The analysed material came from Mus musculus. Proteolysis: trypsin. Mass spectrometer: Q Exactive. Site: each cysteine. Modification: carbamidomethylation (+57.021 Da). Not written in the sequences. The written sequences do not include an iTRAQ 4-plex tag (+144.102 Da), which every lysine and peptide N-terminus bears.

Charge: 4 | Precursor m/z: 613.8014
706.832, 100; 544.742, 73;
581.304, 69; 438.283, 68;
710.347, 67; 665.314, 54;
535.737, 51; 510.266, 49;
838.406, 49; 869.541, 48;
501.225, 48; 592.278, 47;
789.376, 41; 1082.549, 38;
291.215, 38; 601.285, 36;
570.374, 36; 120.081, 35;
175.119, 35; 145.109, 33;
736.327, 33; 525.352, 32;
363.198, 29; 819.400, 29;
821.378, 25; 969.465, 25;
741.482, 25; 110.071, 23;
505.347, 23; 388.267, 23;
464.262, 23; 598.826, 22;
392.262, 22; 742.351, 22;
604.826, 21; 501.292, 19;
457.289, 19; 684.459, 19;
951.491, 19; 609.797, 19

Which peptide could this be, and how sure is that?
- ESPYDHQSLQTALQEAFTSR | 0.99

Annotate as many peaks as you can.
immonium H = 110.071; immonium F = 120.081; tag ion = 145.109; y1 = 175.119; y3 = 363.198; b7 2+ = 501.225; y4 = 510.266; b8-H2O 2+ = 535.737; b8 2+ = 544.742; y5 = 581.304; b9-H2O 2+ = 592.278; b9 2+ = 601.285; b10 2+ = 665.314; b11-H2O 2+ = 706.832; y6 = 710.347; b5 = 736.327; b12-H2O 2+ = 742.351; y7-NH3 = 821.378; y7 = 838.406; y8 = 951.491

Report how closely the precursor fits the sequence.
Theoretical m/z = 613.8020, thus error = -0.9 ppm.

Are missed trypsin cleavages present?
Zero missed sites.

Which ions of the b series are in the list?
b5, b7, b8, b9 and b10.